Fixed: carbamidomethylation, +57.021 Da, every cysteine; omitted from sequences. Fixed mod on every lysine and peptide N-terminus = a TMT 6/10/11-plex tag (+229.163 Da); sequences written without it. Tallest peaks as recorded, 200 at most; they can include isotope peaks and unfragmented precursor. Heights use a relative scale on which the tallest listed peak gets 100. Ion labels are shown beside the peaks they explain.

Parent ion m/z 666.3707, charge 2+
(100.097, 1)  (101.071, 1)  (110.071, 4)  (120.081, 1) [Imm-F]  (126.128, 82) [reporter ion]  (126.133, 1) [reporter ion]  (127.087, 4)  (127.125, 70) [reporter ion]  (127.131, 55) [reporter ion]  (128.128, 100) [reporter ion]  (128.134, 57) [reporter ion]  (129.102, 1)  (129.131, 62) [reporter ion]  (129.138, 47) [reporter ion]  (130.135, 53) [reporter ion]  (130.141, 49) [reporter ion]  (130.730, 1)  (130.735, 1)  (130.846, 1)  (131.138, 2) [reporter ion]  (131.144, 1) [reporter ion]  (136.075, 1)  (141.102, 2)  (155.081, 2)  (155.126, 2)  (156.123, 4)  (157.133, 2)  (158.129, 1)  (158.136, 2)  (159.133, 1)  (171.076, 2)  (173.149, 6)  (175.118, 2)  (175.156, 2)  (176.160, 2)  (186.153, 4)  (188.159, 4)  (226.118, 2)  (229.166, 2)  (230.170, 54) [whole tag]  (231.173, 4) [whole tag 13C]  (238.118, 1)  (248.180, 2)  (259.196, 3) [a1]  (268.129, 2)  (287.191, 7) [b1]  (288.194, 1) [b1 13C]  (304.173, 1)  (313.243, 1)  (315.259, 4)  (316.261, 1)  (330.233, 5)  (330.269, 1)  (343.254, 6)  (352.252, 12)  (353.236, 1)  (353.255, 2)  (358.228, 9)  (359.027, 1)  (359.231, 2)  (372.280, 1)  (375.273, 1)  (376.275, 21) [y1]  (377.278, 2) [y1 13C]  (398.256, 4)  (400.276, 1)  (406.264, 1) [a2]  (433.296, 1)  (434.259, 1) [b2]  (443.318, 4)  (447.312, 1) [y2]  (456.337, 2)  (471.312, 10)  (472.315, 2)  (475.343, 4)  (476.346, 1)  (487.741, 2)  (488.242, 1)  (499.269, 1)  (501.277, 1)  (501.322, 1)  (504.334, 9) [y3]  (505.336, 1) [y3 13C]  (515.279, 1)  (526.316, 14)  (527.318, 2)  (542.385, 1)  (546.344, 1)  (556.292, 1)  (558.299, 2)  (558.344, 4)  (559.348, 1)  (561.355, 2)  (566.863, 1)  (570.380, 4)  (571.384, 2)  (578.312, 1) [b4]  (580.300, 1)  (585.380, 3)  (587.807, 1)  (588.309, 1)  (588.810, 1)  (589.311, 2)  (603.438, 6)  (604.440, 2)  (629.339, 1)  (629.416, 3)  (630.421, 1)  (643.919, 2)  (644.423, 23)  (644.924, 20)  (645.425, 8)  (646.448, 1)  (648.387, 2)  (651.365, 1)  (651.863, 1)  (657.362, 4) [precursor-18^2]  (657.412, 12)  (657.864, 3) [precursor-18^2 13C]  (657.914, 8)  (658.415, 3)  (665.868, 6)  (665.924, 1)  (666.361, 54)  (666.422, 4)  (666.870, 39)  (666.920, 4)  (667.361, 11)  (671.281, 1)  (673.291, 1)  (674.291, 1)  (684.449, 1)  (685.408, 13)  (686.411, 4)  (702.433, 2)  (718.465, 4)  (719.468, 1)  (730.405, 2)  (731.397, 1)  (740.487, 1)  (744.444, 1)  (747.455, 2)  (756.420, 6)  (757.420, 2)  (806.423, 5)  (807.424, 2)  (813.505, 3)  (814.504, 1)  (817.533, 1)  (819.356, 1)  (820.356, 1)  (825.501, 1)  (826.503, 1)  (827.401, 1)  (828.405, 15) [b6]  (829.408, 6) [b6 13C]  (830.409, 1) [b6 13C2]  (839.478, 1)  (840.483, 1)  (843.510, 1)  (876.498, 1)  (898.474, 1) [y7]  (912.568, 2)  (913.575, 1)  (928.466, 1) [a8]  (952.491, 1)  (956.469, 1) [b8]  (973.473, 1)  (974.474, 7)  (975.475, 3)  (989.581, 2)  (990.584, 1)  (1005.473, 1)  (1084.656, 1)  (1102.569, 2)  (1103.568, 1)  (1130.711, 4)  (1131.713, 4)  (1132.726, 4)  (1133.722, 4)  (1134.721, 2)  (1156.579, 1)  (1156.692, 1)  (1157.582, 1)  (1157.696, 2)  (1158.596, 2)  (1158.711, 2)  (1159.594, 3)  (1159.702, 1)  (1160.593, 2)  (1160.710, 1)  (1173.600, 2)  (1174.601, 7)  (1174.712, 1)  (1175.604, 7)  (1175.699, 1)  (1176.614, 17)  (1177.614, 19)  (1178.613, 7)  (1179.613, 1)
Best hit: GFSGLDGAK, carrying a sodium ion in place of a proton (+21.982 Da) at an undetermined site
Assignment confidence: 0.40
Runners-up: none

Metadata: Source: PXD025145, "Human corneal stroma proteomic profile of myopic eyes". Sample from Homo sapiens. Conditions of this sample: run type: fraction series; material: corneal stroma tissue (surgical lenticule); clinical group: myopia; tmt channels: low myopia (3 pools) and high myopia (3 pools); fraction: fraction 8. Peptides were produced with trypsin as the protease. MS2 spectra: HCD, acquired on Q Exactive.